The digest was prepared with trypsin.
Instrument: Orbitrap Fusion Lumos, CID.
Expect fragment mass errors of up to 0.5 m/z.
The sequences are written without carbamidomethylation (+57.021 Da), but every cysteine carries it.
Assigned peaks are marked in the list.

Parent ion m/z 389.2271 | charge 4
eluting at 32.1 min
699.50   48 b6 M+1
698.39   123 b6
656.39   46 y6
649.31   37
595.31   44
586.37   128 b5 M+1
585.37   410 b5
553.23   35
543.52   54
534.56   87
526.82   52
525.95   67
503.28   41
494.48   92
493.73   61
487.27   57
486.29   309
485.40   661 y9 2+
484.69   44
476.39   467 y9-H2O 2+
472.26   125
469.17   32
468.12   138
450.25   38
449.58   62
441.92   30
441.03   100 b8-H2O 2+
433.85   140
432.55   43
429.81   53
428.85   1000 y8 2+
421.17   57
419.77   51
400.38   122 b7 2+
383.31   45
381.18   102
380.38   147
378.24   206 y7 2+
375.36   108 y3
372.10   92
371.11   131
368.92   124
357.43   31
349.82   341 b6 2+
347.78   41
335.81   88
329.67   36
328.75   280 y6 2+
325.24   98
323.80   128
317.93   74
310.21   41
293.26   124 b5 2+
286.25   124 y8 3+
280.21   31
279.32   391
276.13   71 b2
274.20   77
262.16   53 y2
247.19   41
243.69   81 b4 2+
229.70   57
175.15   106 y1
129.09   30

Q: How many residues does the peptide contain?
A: Length: 14 residues.

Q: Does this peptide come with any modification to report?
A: Yes. Reportable: oxidation on M1.

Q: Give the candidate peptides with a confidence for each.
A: M(ox)KLPVLTVGSHLSR (prob. 99%)

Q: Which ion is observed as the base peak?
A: Assignment for m/z 428.85: y8 2+, i.e. the last 8 residues (TVGSHLSR), charge 2+.

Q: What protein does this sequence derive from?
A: NADH dehydrogenase subunit G (H641_05913, U1GDW7), residues 28 to 41.